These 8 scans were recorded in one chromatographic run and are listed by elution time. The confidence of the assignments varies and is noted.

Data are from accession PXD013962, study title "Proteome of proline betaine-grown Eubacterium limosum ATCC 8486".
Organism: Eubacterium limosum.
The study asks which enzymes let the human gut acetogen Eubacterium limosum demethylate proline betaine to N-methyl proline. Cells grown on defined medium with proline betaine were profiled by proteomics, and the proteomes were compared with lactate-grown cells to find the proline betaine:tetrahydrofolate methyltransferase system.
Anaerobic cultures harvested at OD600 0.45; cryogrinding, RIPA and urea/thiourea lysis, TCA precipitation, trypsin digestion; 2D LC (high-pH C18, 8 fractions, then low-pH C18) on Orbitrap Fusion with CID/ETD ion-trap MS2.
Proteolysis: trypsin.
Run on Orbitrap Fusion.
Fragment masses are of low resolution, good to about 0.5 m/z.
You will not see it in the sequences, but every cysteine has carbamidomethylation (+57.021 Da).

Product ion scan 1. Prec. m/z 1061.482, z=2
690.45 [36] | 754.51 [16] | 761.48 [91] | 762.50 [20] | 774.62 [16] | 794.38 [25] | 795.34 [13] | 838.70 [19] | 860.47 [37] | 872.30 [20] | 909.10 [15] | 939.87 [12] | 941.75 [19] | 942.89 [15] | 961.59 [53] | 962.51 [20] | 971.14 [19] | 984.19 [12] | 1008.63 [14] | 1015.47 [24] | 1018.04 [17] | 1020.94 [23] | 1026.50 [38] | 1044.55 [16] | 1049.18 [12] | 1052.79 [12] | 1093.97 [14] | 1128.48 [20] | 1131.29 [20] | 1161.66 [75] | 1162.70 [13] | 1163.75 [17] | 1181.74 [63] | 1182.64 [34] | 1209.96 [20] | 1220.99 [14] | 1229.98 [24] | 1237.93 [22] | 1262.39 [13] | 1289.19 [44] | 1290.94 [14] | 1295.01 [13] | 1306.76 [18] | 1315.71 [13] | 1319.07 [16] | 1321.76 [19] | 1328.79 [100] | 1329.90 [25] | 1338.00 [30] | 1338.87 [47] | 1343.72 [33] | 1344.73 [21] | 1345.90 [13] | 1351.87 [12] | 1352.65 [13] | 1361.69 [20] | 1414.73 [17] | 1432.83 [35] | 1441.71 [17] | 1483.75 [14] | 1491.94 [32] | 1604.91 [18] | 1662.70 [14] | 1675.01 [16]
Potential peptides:
  SDAEDYIFGYTVAN(+0.98)DITAR - 90%
Explained intensity: 51%; Bond coverage: 10 of 18
Fragment matches: 690.45 -> y6, 761.48 -> y7, 762.50 -> y7 isotope, 794.38 -> b7, 795.34 -> b7 isotope, 860.47 -> y8, 961.59 -> y9, 962.51 -> y9 isotope, 1018.04 -> y18 2+, 1052.79 -> precursor-H2O 2+, 1161.66 -> b10, 1162.70 -> b10 isotope, 1181.74 -> y11, 1182.64 -> y11 isotope, 1328.79 -> y12, 1329.90 -> y12 isotope, 1343.72 -> b12-H2O, 1344.73 -> b12-H2O isotope, 1361.69 -> b12, 1414.73 -> b13-H2O, 1432.83 -> b13, 1441.71 -> y13, 1604.91 -> y14, 1662.70 -> b15

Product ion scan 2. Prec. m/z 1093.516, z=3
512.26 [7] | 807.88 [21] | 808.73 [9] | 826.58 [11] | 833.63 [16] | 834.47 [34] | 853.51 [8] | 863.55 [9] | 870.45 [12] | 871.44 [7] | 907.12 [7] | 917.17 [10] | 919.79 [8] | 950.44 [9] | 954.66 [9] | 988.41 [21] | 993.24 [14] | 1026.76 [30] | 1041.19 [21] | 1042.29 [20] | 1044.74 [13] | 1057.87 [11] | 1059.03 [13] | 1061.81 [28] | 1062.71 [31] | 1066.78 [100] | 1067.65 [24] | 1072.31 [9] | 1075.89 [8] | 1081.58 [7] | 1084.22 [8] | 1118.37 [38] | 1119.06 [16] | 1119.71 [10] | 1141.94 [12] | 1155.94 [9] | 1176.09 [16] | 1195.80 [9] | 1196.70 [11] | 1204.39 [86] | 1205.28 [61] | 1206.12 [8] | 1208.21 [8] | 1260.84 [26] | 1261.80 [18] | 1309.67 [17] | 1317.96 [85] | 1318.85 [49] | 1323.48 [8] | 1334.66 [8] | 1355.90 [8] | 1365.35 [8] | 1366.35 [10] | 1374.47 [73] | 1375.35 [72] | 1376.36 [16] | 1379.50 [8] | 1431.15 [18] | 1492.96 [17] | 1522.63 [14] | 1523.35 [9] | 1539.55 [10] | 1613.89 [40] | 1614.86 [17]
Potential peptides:
  AEDTIINIGDIHFGEGN(+0.98)FHVFSGPCSVESK picked at isotope +1 - 85%
  AEDTIINIGDIHFGEGNFHVFSGPCSVESK picked at isotope +2 - 5%
The 1 Da shift has two readings: isotope or deamidation.
Explained intensity: 39%; Bond coverage: 16 of 29
Fragment matches for the first candidate: 512.26 -> b5-H2O, 853.51 -> b8-NH3, 863.55 -> y8, 870.45 -> b8, 871.44 -> b8 isotope, 919.79 -> y17 2+, 950.44 -> y9, 954.66 -> y26 3+, 988.41 -> y27 3+, 1026.76 -> y28 3+, 1044.74 -> b29 3+, 1061.81 -> y19 2+, 1118.37 -> y20 2+, 1176.09 -> y21 2+, 1196.70 -> y11, 1204.39 -> y22 2+, 1208.21 -> b22 2+, 1317.96 -> y24 2+, 1365.35 -> b25 2+, 1374.47 -> y25 2+, 1431.15 -> y26 2+, 1522.63 -> b28 2+, 1539.55 -> y28 2+

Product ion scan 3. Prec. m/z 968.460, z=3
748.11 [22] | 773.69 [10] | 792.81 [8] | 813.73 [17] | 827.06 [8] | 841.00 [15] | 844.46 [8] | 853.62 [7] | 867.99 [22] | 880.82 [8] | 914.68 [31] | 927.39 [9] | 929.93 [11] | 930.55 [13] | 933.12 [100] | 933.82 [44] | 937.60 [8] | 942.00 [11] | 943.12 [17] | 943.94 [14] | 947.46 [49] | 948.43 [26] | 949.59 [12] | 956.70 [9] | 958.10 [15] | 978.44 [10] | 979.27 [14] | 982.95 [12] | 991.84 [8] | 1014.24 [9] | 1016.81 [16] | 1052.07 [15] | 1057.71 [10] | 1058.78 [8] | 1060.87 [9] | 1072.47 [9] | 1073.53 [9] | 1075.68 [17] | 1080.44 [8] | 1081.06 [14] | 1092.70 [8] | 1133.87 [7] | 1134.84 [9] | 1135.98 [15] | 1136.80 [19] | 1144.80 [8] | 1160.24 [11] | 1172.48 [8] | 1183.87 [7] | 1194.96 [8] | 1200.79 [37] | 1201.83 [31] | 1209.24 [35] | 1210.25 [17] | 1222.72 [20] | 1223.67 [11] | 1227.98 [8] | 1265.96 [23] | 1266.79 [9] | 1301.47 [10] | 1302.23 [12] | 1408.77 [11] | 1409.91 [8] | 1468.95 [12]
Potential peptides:
  DWALEQGATHFTHWFQPMTGITAEK picked at isotope +1 - 99%
Explained intensity: 36%; Bond coverage: 12 of 24
Fragment matches: 748.11 -> b13 2+, 773.69 -> y13 2+, 841.00 -> b14 2+, 844.46 -> y22 3+, 853.62 -> b8-H2O, 914.68 -> b15 2+, 947.46 -> y9, 948.43 -> y9 isotope, 978.44 -> b16 2+, 1016.81 -> y17 2+, 1052.07 -> y18 2+, 1075.68 -> y10, 1080.44 -> y19 2+, 1144.80 -> y20 2+, 1209.24 -> y21 2+, 1222.72 -> y11, 1223.67 -> y11 isotope, 1265.96 -> y22 2+, 1301.47 -> y23 2+, 1408.77 -> y12, 1409.91 -> y12 isotope

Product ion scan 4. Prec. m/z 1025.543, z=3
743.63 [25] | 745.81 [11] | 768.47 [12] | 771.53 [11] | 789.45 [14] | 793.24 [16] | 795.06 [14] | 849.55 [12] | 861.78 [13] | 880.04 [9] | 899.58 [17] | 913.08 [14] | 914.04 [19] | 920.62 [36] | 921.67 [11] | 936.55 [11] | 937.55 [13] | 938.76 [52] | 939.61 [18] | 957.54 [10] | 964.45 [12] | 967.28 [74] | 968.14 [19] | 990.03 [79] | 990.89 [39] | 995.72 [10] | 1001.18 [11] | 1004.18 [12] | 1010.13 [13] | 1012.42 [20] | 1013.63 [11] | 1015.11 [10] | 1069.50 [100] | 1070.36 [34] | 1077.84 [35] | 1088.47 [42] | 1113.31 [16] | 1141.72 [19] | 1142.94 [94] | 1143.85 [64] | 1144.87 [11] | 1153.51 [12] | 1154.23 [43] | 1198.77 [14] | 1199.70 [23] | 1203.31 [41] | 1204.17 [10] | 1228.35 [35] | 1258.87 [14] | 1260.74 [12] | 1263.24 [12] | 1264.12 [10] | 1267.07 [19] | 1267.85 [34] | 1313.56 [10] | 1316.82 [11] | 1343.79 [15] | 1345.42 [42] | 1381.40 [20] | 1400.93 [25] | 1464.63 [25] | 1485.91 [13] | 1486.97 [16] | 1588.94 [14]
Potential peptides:
  ALEAGVQVMIEGPGHVPLNQIATTMQLQK picked at isotope +1 - 55%
  ALEAGVQVMIEGPGHVPLN(+0.98)QIATTMQLQK - 30%
The 1 Da shift has two readings: isotope or deamidation.
Fragment matches for the first candidate: 743.63 -> y13 2+, 768.47 -> b8, 793.24 -> y14 2+, 795.06 -> b16 2+, 849.55 -> y7, 861.78 -> y15 2+, 899.58 -> b9, 920.62 -> y8, 921.67 -> y8 isotope, 938.76 -> y17 2+, 967.28 -> y18 2+, 1077.84 -> b21 2+, 1088.47 -> y20 2+, 1113.31 -> b22 2+, 1141.72 -> b11, 1153.51 -> y21 2+, 1198.77 -> b12, 1203.31 -> y22 2+, 1267.07 -> y23 2+, 1316.82 -> y24 2+, 1343.79 -> b26 2+, 1345.42 -> y25 2+, 1464.63 -> b28 2+, 1485.91 -> y13, 1588.94 -> b16

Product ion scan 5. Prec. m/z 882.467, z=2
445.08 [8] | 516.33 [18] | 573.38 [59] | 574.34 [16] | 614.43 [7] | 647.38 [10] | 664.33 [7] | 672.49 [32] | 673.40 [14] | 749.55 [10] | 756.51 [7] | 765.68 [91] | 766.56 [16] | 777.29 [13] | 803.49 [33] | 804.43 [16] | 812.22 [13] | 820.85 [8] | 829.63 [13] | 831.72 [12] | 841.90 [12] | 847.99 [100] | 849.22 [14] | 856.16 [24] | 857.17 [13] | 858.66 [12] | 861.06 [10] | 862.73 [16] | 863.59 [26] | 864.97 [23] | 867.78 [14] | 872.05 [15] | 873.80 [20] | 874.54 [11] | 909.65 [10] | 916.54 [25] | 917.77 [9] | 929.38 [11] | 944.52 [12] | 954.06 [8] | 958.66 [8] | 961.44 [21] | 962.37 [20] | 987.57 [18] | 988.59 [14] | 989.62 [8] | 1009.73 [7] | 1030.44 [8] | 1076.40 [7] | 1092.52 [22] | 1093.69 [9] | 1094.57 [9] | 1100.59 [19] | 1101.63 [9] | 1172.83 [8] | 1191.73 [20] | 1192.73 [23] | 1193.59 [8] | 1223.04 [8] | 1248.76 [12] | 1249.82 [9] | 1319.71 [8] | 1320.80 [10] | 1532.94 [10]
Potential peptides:
  YAPFNALAIMVGANVGR - 99%
Explained intensity: 51%; Bond coverage: 10 of 16; Protein match: Propanediol dehydratase (pduC, A0AAC9QSZ4); Protein positions: 178-194
Fragment matches: 445.08 -> y4, 516.33 -> y5, 573.38 -> y6, 574.34 -> y6 isotope, 647.38 -> b6-NH3, 664.33 -> b6, 672.49 -> y7, 673.40 -> y7 isotope, 749.55 -> a7, 765.68 -> y15 2+, 777.29 -> b7, 803.49 -> y8, 804.43 -> y8 isotope, 873.80 -> precursor-H2O 2+, 916.54 -> y9, 944.52 -> b9-NH3, 961.44 -> b9, 987.57 -> y10, 988.59 -> y10 isotope, 1092.52 -> b10, 1093.69 -> b10 isotope, 1100.59 -> y11, 1101.63 -> y11 isotope, 1191.73 -> b11, 1248.76 -> b12, 1249.82 -> b12 isotope, 1319.71 -> b13, 1532.94 -> b15

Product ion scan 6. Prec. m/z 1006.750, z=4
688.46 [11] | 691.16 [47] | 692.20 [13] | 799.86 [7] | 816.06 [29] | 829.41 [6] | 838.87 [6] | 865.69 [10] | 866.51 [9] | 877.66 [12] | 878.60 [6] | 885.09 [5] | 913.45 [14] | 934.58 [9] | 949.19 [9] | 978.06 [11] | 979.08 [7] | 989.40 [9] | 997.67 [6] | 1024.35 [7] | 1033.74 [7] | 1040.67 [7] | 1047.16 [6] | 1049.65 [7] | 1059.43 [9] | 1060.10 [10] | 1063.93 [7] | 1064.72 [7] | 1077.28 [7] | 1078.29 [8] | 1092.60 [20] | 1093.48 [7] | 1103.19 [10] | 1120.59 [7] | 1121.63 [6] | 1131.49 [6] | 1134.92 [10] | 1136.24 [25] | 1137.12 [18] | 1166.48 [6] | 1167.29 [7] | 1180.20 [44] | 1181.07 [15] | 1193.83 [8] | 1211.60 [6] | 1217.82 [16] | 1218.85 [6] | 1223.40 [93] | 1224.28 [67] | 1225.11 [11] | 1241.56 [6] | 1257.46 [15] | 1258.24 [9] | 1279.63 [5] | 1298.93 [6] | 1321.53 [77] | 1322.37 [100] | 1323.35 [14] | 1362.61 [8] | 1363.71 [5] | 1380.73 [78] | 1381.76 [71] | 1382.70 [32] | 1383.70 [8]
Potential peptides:
  AN(+0.98)DALMMVDMAHIAGLVAAGLHQNPVPYADFVTTTTHK picked at isotope +2 - 35%
  ANDALMMVDMAHIAGLVAAGLHQNPVPYADFVTTTTHK picked at isotope +3 - 30%
  ANDALMMVDMAHIAGLVAAGLHQN(+0.98)PVPYADFVTTTTHK picked at isotope +2 - 20%
  ANDALMMVDMAHIAGLVAAGLHQ(+0.98)NPVPYADFVTTTTHK picked at isotope +2 - 5%
The 1 Da shift has two readings: isotope or deamidation.
Fragment matches for the first candidate: 688.46 -> y6, 691.16 -> y12 2+, 829.41 -> b8-H2O, 913.45 -> b18 2+, 934.58 -> y8, 949.19 -> b19 2+, 1049.65 -> y9, 1059.43 -> y30 3+, 1092.60 -> y31 3+, 1120.59 -> y10, 1121.63 -> y10 isotope, 1134.92 -> y21 2+, 1136.24 -> y32 3+, 1166.48 -> b23 2+, 1223.40 -> b24 2+, 1321.53 -> b26 2+, 1362.61 -> y12-H2O, 1380.73 -> y12, 1381.76 -> y12 isotope

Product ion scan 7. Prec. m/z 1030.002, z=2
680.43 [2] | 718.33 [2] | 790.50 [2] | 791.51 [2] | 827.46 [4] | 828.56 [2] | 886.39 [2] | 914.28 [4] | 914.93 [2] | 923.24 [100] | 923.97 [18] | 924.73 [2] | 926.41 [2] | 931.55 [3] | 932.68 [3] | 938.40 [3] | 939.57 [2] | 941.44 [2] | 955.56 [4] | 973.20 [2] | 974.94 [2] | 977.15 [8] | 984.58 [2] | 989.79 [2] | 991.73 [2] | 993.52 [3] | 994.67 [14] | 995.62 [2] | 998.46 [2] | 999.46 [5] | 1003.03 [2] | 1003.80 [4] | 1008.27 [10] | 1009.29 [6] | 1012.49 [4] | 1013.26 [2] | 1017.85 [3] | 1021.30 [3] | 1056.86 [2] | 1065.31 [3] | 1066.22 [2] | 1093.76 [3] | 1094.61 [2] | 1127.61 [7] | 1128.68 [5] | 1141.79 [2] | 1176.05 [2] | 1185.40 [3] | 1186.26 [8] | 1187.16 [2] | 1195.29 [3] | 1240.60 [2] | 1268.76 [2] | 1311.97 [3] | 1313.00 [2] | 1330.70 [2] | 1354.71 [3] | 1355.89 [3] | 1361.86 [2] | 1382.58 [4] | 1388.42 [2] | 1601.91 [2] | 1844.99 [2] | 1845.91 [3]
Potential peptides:
  NVPFDMNITAQFFSDLAK picked at isotope +1 - 85%
Explained intensity: 44%; Bond coverage: 7 of 17
Fragment matches: 680.43 -> y6, 790.50 -> a7, 827.46 -> y7, 828.56 -> y7 isotope, 923.24 -> y16 2+, 931.55 -> b8, 955.56 -> y8, 1127.61 -> y10, 1128.68 -> y10 isotope, 1240.60 -> y11, 1354.71 -> y12, 1355.89 -> y12 isotope, 1844.99 -> y16

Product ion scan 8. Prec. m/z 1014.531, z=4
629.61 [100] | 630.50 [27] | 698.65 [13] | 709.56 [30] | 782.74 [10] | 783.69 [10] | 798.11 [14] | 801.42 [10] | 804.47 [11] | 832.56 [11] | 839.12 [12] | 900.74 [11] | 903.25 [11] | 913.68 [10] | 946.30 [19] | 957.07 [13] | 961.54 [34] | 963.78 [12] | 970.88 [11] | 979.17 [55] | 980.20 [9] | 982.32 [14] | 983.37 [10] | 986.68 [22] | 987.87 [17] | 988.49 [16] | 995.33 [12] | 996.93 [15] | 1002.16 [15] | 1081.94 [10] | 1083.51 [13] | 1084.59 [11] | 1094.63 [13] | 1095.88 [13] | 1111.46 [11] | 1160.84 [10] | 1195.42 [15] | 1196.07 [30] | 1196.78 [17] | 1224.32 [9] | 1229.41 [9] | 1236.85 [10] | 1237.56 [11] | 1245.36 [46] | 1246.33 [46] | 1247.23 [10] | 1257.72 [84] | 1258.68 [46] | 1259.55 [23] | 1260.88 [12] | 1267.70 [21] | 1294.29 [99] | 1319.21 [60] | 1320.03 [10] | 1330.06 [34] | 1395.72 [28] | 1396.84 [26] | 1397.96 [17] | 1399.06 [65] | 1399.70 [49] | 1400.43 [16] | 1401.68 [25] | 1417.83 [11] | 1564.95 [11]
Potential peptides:
  DINEAAALINELKPLVEGAEAEVVFCPPYVDLVEAVR picked at isotope +2 - 90%
Explained intensity: 42%; Bond coverage: 10 of 36; Protein match: Triosephosphate isomerase (tpiA, A0AAC9QR18); Protein positions: 16-52
Fragment matches: 629.61 -> y11 2+, 698.65 -> b13 2+, 709.56 -> y12 2+, 801.42 -> y7, 832.56 -> y14 2+, 900.74 -> y8, 946.30 -> b18 2+, 1081.94 -> b21 2+ or y19 2+, 1160.84 -> y10, 1196.07 -> b23 2+, 1245.36 -> b24 2+, 1257.72 -> y11, 1258.68 -> y11 isotope, 1267.70 -> b12, 1330.06 -> y24 2+, 1395.72 -> b13, 1396.84 -> b13 isotope, 1399.06 -> b26 2+, 1417.83 -> y12, 1564.95 -> y13